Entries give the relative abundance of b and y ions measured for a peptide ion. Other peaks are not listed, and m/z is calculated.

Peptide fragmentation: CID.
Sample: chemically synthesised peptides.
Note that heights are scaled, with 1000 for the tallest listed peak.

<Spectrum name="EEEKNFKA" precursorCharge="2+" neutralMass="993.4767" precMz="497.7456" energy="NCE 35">
<masses>453.222 479.261 736.399 607.356 777.341 368.703 433.224 218.150 259.092 304.182 365.218 388.135 389.174 630.273 240.134 315.640</masses>
<heights>1000 850 300 200 200 150 150 100 100 100 100 100 100 100 50 50</heights>
<assignment>"b7++" "y4" "y6" "y5" "b6" "y6++" "y7++" "y2" "b2" "y5++" "y3" "b3" "b6++" "b5" "y4++" "b5++"</assignment>
</Spectrum>

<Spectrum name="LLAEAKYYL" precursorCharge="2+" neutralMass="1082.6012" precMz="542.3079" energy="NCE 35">
<masses>857.440 952.514 227.175 657.361 786.403 476.761 427.255 789.451 298.213 498.292 586.324 295.165 429.224 970.524 458.229 485.766 626.387 313.697</masses>
<heights>1000 290 280 170 160 110 100 100 70 60 60 50 50 40 30 30 20 10</heights>
<assignment>"y7" "b8" "b2" "y5" "y6" "b8++" "b4" "b7" "b3" "b5" "y4" "y2" "y7++" "y8" "y3" "y8++" "b6" "b6++"</assignment>
</Spectrum>

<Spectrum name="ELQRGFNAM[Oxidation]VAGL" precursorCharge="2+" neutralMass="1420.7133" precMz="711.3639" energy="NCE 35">
<masses>617.306 581.787 645.817 646.843 1162.567 1063.499 532.253 916.464 845.426 731.383 691.344 506.264 577.301 359.229 527.294 590.301 260.160 895.434 838.413 584.315 371.193 458.735 1051.535 526.271 1233.604 1179.594</masses>
<heights>1000 530 260 260 240 230 180 180 160 140 130 100 100 90 70 70 60 60 50 40 30 30 30 20 20 10</heights>
<assignment>"b11++" "b10++" "b12++" "y12++" "b10" "b9" "b9++" "b8" "b7" "b6" "y7" "y5" "y6" "y4" "b4" "y11++" "y3" "y9" "y8" "b5" "b3" "b8++" "y10" "y10++" "b11" "y11"</assignment>
</Spectrum>

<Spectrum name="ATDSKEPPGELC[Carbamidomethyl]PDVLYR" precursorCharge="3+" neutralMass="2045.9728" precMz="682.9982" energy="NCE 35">
<masses>762.414 643.290 937.951 922.445 563.275 381.711 708.353 632.289 506.733 1012.458 461.726 518.268 665.362 1125.542 451.266 880.438 1285.573 855.406 1035.529 503.246 550.335 772.874 798.864 936.938 338.182 582.790 659.827 836.922 375.151 729.341 749.330 883.416 288.119</masses>
<heights>1000 840 340 300 270 190 180 160 130 130 120 110 110 100 70 70 70 60 60 50 50 50 50 50 40 40 30 30 20 20 20 20 10</heights>
<assignment>"y6" "b12++" "y16++" "y7" "b11++" "y6++" "y12++" "b6" "b10++" "b10" "y7++" "y8++" "y5" "b11" "y3" "y15++" "b12" "b16++" "y8" "b5" "y4" "y13++" "b15++" "b17++" "y2" "y9++" "y11++" "y14++" "b4" "b7" "b14++" "b9" "b3"</assignment>
</Spectrum>

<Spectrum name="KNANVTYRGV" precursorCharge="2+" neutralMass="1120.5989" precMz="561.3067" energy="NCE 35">
<masses>595.320 808.431 497.259 474.257 879.468 502.767 694.388 527.294 494.272 314.182 396.206 993.511 331.209 428.225 243.145 791.405 347.698 628.341 264.150 314.674 1004.527</masses>
<heights>1000 787 738 639 639 574 394 328 262 246 180 164 148 148 131 98 49 49 33 33 33</heights>
<assignment>"y5" "y7" "y9++" "b8++" "y8" "b9++" "y6" "b5" "y4" "b3" "b7++" "y9" "y3" "b4" "b2" "b7" "y6++" "b6" "b5++" "b6++" "b9"</assignment>
</Spectrum>

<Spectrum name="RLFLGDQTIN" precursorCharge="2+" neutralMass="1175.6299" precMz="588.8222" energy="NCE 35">
<masses>522.795 1044.584 931.500 466.253 417.261 530.345 760.384 830.452 246.145 347.193 647.299 475.251 702.393 907.452 270.192</masses>
<heights>1000 300 160 140 70 70 70 60 50 50 40 30 20 20 10</heights>
<assignment>"b9++" "b9" "b8" "b8++" "b3" "b4" "y7" "b7" "y2" "y3" "y6" "y4" "b6" "y8" "b2"</assignment>
</Spectrum>

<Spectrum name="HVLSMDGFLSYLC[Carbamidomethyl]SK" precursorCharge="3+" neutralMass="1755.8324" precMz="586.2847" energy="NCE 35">
<masses>757.355 500.750 544.266 887.408 682.339 507.260 670.323 394.175 444.208 435.723 568.291 740.340 870.439 762.355 683.318 537.768 805.871 1000.492 379.181 509.257 625.797 350.219 234.145 335.665 342.163 704.318 760.860 1087.524 370.673 437.251 1250.587</masses>
<heights>1000 420 410 360 320 310 280 230 200 190 160 160 140 120 70 60 60 50 40 40 40 30 20 20 20 20 20 20 10 10 10</heights>
<assignment>"y6" "b9++" "b10++" "b8" "b12++" "y4" "y5" "y3" "b8++" "y7++" "b5" "b7" "y7" "b13++" "b6" "y9++" "b14++" "b9" "y6++" "y8++" "b11++" "b3" "y2" "y5++" "b6++" "y12++" "y13++" "b10" "b7++" "b4" "b11"</assignment>
</Spectrum>

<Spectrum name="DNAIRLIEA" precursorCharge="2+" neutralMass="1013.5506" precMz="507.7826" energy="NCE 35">
<masses>463.259 796.468 601.367 219.098 714.451 683.383 785.488 230.077 301.114 414.198 398.737 445.266 570.299 450.269 925.510 332.182 342.195 393.248 357.729</masses>
<heights>1000 820 250 160 140 110 110 90 90 90 70 70 70 60 50 40 30 20 10</heights>
<assignment>"b8++" "b7" "y5" "y2" "y6" "b6" "y7" "b2" "b3" "b4" "b7++" "y4" "b5" "y8++" "b8" "y3" "b6++" "y7++" "y6++"</assignment>
</Spectrum>

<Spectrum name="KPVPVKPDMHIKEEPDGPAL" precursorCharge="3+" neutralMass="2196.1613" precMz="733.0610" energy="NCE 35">
<masses>668.832 936.980 920.985 861.519 1035.040 814.945 949.496 569.293 986.514 603.312 955.473 565.313 621.855 1068.557 649.440 357.213 750.424 300.192 325.223 863.471 1205.616 521.345 698.336 726.345 1033.541 1336.657 226.155 431.263 827.378 992.560 998.022 422.276 472.240 774.872 838.919 1242.703</masses>
<heights>1000 862 631 539 492 400 338 231 231 185 185 139 139 123 108 92 77 62 62 62 62 46 46 46 46 46 31 31 31 31 31 15 15 15 15 15</heights>
<assignment>"y12++" "y17++" "b16++" "b8" "y19++" "b14++" "b17++" "y6" "y18++" "y11++" "y9" "b10++" "b11++" "y10" "b6" "y4" "b13++" "y3" "b3" "b15++" "y11" "b5" "y7" "y13++" "b19++" "y12" "b2" "b8++" "y8" "b9" "b18++" "b4" "y5" "y14++" "y15++" "b11"</assignment>
</Spectrum>

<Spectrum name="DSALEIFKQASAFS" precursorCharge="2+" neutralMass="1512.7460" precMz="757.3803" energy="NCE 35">
<masses>704.859 631.325 1261.642 1103.573 885.446 629.314 1190.605 253.118 411.187 738.378 776.383 595.806 998.531 516.230 552.290 699.867 904.477 610.283 1032.536 1127.573 656.351 324.155 516.772</masses>
<heights>1000 717 587 500 239 196 196 174 152 152 152 109 109 87 87 87 87 65 65 65 43 22 22</heights>
<assignment>"b13++" "b12++" "b12" "b10" "y8" "b6" "b11" "y2" "y4" "y7" "b7" "b11++" "y9" "b5" "b10++" "y13++" "b8" "y6" "b9" "y10" "y12++" "y3" "b9++"</assignment>
</Spectrum>